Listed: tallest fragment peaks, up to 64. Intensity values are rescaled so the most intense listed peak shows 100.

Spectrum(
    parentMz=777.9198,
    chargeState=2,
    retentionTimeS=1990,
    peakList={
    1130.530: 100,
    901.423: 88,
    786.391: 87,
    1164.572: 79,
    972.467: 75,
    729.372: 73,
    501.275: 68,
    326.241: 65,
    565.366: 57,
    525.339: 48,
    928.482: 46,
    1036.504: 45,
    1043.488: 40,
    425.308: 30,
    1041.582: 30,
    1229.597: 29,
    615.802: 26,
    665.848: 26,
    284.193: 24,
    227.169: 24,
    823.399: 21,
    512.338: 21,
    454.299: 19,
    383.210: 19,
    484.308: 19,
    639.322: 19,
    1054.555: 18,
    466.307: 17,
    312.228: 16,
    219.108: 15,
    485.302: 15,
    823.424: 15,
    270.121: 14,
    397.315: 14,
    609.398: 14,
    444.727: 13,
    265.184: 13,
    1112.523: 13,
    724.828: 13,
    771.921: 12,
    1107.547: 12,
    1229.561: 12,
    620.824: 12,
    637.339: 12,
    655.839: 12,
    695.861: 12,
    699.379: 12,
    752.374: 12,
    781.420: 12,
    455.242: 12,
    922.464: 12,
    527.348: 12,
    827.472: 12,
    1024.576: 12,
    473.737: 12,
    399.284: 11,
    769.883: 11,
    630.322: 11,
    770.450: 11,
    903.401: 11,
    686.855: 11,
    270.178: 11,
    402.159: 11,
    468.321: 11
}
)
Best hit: ILVVSAADGPMPQTR
Confidence: near certain
Runners-up: nothing close
Modifications: none
Molecular formula: C67H115N19O21S
Theoretical neutral mass: 1553.8236 Da
Precursor mass error: +1.0 ppm
Share of listed intensity explained: 49%
Cleavages seen: 8 of 14
Species: Caulobacter vibrioides
Order taken from the database: I1-V3, P10-M11, P12-R15
Fragment ions: 312.228 internal-LVV; 326.241 b3; 397.315 a4; 425.308 b4; 501.275 y4; 512.338 b5; 565.366 b6-H2O; 655.839 y13-H2O++; 729.372 y6; 786.391 y7; 901.423 y8; 972.467 y9; 1043.488 y10; 1054.555 b11; 1112.523 y11-H2O; 1130.530 y11; 1229.597 y12

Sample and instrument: Sample species: Caulobacter vibrioides NA1000. Sample conditions: strain: NA1000; medium: PYE. The peptides result from digestion with trypsin. Instrument of acquisition: timsTOF Pro.